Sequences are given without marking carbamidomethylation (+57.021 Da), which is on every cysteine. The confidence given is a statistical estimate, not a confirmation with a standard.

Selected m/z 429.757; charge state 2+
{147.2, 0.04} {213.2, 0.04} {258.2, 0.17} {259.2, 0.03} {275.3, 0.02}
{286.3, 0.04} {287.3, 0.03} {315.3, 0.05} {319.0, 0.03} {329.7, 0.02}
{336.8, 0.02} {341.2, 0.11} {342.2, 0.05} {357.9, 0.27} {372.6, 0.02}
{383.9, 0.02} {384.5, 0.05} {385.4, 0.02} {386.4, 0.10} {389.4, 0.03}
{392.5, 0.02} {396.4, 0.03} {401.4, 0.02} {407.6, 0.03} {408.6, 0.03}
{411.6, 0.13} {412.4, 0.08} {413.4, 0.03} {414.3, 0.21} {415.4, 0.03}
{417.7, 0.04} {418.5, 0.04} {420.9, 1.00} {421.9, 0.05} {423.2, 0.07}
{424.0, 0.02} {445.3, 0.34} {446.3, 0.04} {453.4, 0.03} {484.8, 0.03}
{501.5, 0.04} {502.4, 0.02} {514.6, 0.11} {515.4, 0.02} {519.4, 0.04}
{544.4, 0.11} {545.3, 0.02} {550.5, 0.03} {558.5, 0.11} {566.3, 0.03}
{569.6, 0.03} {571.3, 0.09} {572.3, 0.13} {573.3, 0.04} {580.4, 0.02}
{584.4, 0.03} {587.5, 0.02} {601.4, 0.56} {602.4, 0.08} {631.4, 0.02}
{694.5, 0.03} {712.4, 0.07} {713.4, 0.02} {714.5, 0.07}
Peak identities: {"y1": 147.2, "b3": 258.2, "y2": 275.3, "b4": 315.3, "y7(2+)": 357.9, "y8(2+) or a5": 386.4, "b5": 414.3, "b5 13C": 415.4, "precursor-H2O(2+)": 420.9, "y4": 445.3, "y4 13C": 446.3, "b6-H2O": 453.4, "y5": 544.4, "y5 13C": 545.3, "b7-H2O": 566.3, "y6": 601.4, "y6 13C": 602.4, "b8-H2O": 694.5, "b8": 712.4, "b8 13C": 713.4, "y7": 714.5}
Candidate sequences: {"SGLGVGLQK": "confident, 99%"}
Modified residues: none | Matched intensity: 63% | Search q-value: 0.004 | Measured neutral mass: 857.499 Da | Order taken from the database: S1-G2, G6-L7

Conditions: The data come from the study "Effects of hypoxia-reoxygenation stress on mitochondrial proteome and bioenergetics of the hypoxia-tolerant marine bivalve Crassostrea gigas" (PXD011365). The sample comes from Magallana gigas. Conditions of this sample: material: gill mitochondria; extract: phosphoprotein-enriched mitochondrial proteins. Enzyme used for proteolysis: trypsin. Peptide fragmentation: CID. Fragments were measured at unit resolution, so match them within 0.5 m/z.